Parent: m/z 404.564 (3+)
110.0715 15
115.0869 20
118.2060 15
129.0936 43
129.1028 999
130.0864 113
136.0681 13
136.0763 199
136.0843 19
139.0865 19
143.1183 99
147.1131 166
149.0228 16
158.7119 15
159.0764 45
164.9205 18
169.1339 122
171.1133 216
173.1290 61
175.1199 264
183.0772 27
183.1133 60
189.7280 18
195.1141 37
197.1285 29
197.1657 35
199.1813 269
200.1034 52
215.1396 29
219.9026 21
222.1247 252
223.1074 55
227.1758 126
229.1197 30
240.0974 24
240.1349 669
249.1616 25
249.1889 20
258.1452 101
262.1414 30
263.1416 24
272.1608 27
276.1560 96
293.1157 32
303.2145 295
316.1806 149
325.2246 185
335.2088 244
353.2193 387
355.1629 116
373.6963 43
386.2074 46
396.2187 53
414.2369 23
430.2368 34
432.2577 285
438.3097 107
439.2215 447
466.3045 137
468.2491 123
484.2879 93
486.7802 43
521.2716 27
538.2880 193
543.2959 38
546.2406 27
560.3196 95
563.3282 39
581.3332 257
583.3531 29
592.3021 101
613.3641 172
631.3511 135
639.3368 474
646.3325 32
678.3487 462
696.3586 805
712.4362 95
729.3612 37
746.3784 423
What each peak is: 175.12 = y1; 222.12 = b2-H2O; 223.11 = b2-NH3; 240.13 = b2; 303.21 = y2; 316.18 = y5^2+; 325.22 = a3; 335.21 = b3-H2O; 353.22 = b3; 373.70 = y6^2+; 386.21 = internal QEK; 430.24 = y7^2+; 432.26 = y3; 438.31 = a4; 466.30 = b4; 486.78 = y8^2+; 543.30 = y4-NH3; 560.32 = y4; 563.33 = b5-H2O; 581.33 = b5; 631.35 = y5; 729.36 = y6-NH3; 746.38 = y6
Interpretation: (-17.03)-QKIIDAQEKR
Match probability: 99%
Calculated monoisotopic mass: 1210.6670 Da; Share of listed intensity explained: 39%; Bond coverage: 8 of 9; Precursor neutral mass: 1210.670 Da

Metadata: Organism(s): Homo sapiens. Proteins were subjected to digestion with trypsin. Peptides were fragmented with HCD.